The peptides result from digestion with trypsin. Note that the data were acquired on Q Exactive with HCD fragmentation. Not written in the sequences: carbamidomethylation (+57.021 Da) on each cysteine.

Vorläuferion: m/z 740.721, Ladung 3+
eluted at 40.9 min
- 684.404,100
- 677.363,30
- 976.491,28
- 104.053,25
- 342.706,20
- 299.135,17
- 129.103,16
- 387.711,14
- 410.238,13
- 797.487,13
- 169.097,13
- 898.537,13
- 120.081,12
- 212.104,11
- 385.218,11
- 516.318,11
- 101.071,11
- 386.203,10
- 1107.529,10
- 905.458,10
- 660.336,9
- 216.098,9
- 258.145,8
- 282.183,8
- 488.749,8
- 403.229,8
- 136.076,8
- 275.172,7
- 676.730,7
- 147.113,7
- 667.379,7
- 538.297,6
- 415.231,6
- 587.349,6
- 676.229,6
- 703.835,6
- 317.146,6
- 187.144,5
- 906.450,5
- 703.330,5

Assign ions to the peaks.
- 101.071: Imm-Q
- 104.053: Imm-M
- 129.103: y1-H2O+
- 136.076: Imm-Y
- 147.113: y1+
- 169.097: b2-NH3+
- 212.104: NP internal
- 216.098: SQ internal
- 258.145: y2-NH3+
- 275.172: y2+
- 282.183: LPA internal
- 299.135: SQT-H2O internal
- 317.146: SQT internal
- 342.706: y6++
- 385.218: y3-H2O+
- 386.203: y3-NH3+
- 387.711: b7++
- 403.229: y3+
- 410.238: PALQ internal
- 488.749: b9++
- 516.318: y4+
- 538.297: PALQQ internal
- 587.349: y5+
- 660.336: b6-NH3+
- 667.379: y6-NH3+
- 677.363: b6+
- 684.404: y6+
- 703.330: b13-H2O++
- 703.835: b13-H2O++ isotope
- 797.487: y7+
- 898.537: y8+
- 905.458: b8+
- 976.491: b9+
- 1107.529: b10+

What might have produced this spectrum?
KGTYLNPMAMSQTLPALQQK [99%]

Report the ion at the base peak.
Peak at m/z 684.404, assigned y6+: the last 6 residues (PALQQK), charge 1+.